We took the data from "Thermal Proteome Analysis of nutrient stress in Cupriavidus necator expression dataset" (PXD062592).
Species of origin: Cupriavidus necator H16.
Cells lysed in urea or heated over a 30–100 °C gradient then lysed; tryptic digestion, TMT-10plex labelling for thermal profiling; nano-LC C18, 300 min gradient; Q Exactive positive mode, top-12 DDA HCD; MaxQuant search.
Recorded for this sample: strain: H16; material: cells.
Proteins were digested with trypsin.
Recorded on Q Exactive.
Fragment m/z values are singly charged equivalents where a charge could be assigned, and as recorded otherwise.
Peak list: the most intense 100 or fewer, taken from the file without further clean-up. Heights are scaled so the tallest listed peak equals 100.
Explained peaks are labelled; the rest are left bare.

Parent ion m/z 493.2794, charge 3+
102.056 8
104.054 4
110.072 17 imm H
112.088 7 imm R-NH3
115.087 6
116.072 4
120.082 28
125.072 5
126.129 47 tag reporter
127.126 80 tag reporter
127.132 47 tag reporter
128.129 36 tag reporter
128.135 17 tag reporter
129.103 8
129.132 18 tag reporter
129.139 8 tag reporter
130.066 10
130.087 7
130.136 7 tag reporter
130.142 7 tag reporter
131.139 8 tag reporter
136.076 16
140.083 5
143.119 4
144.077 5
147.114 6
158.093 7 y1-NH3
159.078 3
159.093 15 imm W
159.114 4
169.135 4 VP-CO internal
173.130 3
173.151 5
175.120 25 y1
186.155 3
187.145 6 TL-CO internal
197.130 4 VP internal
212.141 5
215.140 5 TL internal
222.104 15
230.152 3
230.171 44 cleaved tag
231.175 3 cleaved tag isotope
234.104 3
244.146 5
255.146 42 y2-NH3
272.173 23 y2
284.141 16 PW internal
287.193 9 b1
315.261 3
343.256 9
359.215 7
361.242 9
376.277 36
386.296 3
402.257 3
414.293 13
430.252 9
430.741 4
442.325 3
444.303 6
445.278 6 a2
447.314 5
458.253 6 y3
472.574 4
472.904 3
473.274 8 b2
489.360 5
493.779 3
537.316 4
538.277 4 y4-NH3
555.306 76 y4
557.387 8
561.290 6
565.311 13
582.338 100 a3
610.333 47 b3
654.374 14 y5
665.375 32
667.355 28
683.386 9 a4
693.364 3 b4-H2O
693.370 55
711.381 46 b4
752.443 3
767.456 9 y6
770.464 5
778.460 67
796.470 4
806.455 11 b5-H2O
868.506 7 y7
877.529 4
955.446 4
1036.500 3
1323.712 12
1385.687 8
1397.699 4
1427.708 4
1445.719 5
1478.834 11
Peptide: (+229.16)-GWHTLVPWPR (confidence 99%)
Mods: a TMT 6/10/11-plex tag on the N-terminus
Chemical formula: C69[13C]4H105N18[15N]O14
Calculated mass: 1476.8193 Da
Precursor error: -2.0 ppm
Matched intensity: 60%
Bonds covered: 9 of 9
Source protein: AsmA family protein (asmA, Q0K7Z2)
Protein positions: 68-77
Organism: Cupriavidus necator
Order taken from the database: none